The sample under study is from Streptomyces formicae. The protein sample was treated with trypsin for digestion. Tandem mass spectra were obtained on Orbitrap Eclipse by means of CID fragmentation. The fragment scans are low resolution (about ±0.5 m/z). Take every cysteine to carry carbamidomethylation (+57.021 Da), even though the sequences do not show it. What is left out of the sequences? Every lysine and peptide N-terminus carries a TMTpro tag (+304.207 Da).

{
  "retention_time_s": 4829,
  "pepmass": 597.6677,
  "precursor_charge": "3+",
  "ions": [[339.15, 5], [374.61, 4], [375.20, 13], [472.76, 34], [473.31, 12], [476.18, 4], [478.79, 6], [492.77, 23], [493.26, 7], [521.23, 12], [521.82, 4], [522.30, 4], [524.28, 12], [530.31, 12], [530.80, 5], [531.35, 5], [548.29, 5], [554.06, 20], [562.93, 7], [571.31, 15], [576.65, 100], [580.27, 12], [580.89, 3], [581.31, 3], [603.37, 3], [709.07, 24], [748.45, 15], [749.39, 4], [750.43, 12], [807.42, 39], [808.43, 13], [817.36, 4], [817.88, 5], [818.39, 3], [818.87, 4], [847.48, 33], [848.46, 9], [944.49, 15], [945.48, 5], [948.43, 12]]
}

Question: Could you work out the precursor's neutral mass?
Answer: It is 1789.981 Da, since (m/z − 1.00728) × 3 gives that value.

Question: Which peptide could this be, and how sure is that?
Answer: AFGPAVHGFLDTVR
Match probability: 99%

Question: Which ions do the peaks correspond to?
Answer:
y(3): 375.20
y(5): 603.37
y(6): 750.43
y(7): 807.42
y(8): 944.49
y(8) 2+: 472.76
b(3): 580.27
b(5): 748.45
b(6): 847.48
b(7) 2+: 492.77
b(8) 2+: 521.23
b(11) 2+: 709.07
b(5) M+1: 749.39
y(7) M+1: 808.43
b(6) M+1: 848.46
y(8) M+1: 945.48

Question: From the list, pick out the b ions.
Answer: b3, b5, b6, b7, b8 and b11.

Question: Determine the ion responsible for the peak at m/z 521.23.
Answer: The ion observed at m/z 521.23 is b(8) 2+. It represents the first 8 residues (AFGPAVHG), charge 2+.